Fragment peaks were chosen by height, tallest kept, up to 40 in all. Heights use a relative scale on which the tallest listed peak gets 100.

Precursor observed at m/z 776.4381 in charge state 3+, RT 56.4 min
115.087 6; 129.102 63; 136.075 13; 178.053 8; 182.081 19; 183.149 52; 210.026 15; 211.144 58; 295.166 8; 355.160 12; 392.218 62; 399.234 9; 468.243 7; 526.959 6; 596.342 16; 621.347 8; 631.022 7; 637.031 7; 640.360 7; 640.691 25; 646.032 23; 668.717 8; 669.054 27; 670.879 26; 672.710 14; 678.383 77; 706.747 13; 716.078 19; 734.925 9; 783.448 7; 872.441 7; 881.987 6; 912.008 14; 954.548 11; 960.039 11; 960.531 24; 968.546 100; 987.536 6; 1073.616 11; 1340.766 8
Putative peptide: AAKQEESKKQLVKPEQLPIY
Probability: 99%
Molecular formula: C105H175N27O32
Calculated mass: 2326.2896 Da
Share of listed intensity explained: 51%
Protein match: MICOS complex subunit MIC27 (APOOL, Q6UXV4)
Location: 25-44
Protein's organism: Homo sapiens
Observed mass: 2326.292 Da
Annotation: y1 +Y at 182.081, y2 +I at 295.166, y3 +P at 392.218, y8 at 987.536, b4 at 399.234, b8 at 872.441, b11^2 +KQL at 621.347, b12 +V at 1340.766, b12^2 at 670.879, b13^2 +K at 734.925, b14^2 +P at 783.448, b16^2 +EQ at 912.008, b17^2 +L at 968.546, b19^2 +PI at 1073.616, b17-17^2 at 960.039, a2 at 115.087, internal PEQ at 355.160, internal PEQL at 468.243, internal PEQLPI at 678.383, Imm-Y at 136.075

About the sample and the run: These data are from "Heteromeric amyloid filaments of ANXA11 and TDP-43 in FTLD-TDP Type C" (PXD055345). The sample material stems from Homo sapiens. Sample conditions: material: prefrontal cortex, sarkosyl-insoluble filament extract; clinical group: FTLD-TDP type C; extract: sarkosyl-insoluble, chymotrypsin digest; fraction: 4. Digestion of the proteins employed chymotrypsin. For these measurements the instrument was Q Exactive Plus and fragmentation was done by HCD.